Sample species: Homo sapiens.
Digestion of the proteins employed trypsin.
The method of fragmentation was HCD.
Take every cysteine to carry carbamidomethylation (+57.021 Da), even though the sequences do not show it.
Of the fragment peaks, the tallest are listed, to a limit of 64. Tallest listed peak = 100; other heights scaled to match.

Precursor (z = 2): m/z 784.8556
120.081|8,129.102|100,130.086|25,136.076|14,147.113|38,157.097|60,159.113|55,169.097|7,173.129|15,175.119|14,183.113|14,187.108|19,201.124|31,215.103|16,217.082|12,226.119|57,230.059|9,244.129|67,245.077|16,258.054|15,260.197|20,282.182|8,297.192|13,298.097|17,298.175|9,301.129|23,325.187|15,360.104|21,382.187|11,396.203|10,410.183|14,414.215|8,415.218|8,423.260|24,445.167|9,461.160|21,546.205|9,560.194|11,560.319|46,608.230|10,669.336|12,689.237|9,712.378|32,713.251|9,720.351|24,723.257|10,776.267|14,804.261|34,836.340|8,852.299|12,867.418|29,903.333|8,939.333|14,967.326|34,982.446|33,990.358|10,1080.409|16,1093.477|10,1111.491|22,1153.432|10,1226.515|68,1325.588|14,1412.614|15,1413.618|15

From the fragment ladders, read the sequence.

With m/z 784.8556 and charge 2+, the precursor has a neutral mass of 1567.697 Da.

With water plus a proton (19.018) as the starting point, the y ladder from the C-terminus reads:
y1 147.113: +128.095 = K
y2 260.197: +113.084 = L/I
y3 423.260: +163.063 = Y
y4 560.319: +137.059 = H
y5 720.351: +160.032 = C(+57.02)
y6 867.418: +147.067 = F
y7 982.446: +115.028 = D
y8 1111.491: +129.045 = E
y9 1226.515: +115.024 = D
y10 1325.588: +99.073 = V
y11 1412.614: +87.026 = S
Mass difference, last y ion to MH+: 156.09 = a mass that would fit R, or G + V

b-ion series, N-terminus onward, starting at 1.007 (a proton):
b(n) 157.097: +156.090 = a mass that would fit R, or G + V
b(n) 244.129: +87.032 = S

The steps fix <156.090>SVDEDFCHYLK, where a mass stands for residues that they leave open. L is written for L/I.

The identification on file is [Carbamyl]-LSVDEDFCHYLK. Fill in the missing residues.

156.090 = [Carbamyl]-L (calculated 156.090)
Peptide mass: 1567.698 Da (calculated).

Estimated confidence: almost certain
Identified fragments:
| m/z | ion |
|---|---|
| 129.102 | a1 |
| 1226.515 | y9 |
| 244.129 | b2 |
| 157.097 | b1 |
| 226.119 | b2-H2O |
| 159.113 | int. SV-CO |
| 560.319 | y4 |
| 147.113 | y1 |
| 982.446 | y7 |
| 867.418 | y6 |
| 130.086 | y1-NH3 |
| 423.260 | y3 |
| 720.351 | y5 |
| 301.129 | int. HY |
| 1111.491 | y8 |
| 360.104 | int. DED |
| 461.160 | int. CHY |
| 260.197 | y2 |
| 187.108 | int. SV |
| 298.097 | int. CH |
| 245.077 | int. DE |
| 215.103 | int. VD |
| 325.187 | b3-H2O |
| 1413.618 | y11 isotope |
| 1412.614 | y11 |
| 136.076 | imm(Y) |
| 1325.588 | y10 |
| 217.082 | int. DE-CO |
| 560.194 | int. DFCH |
| 1093.477 | y8-H2O |
| 608.230 | int. FCHY |
| 445.167 | int. FCH |
| 414.215 | int. HYL |
| 120.081 | imm(F) |
| 169.097 | int. SV-H2O |